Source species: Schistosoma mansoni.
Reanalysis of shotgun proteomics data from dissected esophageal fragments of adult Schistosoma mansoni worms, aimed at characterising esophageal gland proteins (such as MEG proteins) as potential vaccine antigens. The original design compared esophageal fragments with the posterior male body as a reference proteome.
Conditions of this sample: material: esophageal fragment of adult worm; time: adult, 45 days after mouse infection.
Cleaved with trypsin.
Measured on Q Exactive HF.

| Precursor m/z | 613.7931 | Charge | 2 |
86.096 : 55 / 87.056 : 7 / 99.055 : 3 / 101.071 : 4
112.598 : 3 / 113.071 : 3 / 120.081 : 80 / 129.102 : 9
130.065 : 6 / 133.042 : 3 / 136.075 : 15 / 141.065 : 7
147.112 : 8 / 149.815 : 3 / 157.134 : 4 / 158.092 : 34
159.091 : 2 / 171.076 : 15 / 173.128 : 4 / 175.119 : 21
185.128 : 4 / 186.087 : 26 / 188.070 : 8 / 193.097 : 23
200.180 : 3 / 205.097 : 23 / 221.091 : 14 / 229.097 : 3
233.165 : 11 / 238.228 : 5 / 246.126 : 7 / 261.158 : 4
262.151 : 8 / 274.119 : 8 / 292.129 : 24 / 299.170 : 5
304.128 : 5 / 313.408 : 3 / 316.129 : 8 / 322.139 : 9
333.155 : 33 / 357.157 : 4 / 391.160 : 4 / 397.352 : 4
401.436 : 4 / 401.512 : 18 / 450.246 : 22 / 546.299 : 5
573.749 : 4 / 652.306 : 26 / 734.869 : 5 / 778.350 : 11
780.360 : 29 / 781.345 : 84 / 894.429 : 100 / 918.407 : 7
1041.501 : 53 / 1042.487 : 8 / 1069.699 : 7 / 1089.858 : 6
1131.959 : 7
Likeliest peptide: NAFIESDFQR, high, 99%
Molecular formula: C54H79N15O18; Theoretical neutral mass: 1225.5728 Da; Error: -0.9 ppm; Share of listed intensity explained: 62%; Bonds covered: 6 of 9; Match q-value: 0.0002; Precursor neutral mass: 1225.572 Da
What each peak is: immonium L/I at 86.096, a1+ at 87.056, immonium Q at 101.071, immonium F at 120.081, a2+ at 158.092, y1+ at 175.119, b2+ at 186.087, FI-CO internal at 233.165, FI internal at 261.158, b3-NH3+ at 316.129, b3+ at 333.155, DFQ internal at 391.160, y3+ at 450.246, y5+ at 652.306, y6+ at 781.345, y7+ at 894.429, y8+ at 1041.501